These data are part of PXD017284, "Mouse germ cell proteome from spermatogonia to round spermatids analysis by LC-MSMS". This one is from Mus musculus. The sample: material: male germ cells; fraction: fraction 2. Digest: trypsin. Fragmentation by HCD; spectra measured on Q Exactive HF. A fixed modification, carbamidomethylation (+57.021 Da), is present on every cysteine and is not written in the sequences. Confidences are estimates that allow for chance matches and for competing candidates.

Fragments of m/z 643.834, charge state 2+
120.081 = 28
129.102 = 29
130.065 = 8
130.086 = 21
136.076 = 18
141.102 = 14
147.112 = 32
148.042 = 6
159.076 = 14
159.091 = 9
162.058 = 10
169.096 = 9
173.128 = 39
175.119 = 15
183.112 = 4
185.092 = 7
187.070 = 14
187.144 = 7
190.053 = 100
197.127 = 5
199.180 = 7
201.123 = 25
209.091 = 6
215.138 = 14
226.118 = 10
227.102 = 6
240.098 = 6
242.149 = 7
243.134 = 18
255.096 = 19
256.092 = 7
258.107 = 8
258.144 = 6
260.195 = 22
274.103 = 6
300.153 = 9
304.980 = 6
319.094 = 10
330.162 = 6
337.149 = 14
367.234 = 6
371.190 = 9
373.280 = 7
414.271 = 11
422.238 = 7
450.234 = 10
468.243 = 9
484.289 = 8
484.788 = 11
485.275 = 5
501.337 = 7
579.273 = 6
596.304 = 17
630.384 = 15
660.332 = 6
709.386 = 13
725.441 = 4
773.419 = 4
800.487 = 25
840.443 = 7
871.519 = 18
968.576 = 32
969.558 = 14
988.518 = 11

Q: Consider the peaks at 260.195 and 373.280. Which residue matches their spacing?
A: Here the gap is 113.085, a match for leucine or isoleucine (L/I) with its residue mass of 113.084.

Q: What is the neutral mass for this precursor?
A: 1285.653 Da, from (m/z − 1.00728) × 2.

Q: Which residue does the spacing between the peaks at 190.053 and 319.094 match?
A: The interval measures 129.041 and matches glutamate (E), residue mass 129.043.

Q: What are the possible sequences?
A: [Acetyl]-M[Oxidation]EPAGLEQILK
Certainty: high

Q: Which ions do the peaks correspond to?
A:
- 147.112: y(1) +K
- 260.195: y(2) +L
- 373.280: y(3) +I
- 501.337: y(4) +Q
- 630.384: y(5) +E
- 800.487: y(7) +GL
- 871.519: y(8) +A
- 968.576: y(9) +P
- 484.788: y(9)²⁺
- 190.053: b(1) +[Acetyl]-M[Oxidation]
- 319.094: b(2) +E
- 129.102: y(1)-H2O
- 130.086: y(1)-NH3
- 255.096: b(2)-CH4SO
- 162.058: a(1)
- 226.118: internal PAG
- 242.149: internal AGL
- 300.153: internal GLE
- 371.190: internal LEQ
- 468.243: internal PAGLE
- 596.304: internal PAGLEQ

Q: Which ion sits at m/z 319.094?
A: m/z 319.094 is labelled b(2), which refers to the first 2 residues (ME), charge 1+.

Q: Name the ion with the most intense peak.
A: mz=190.053; ion=b(1); description=the first residue (M), charge 1+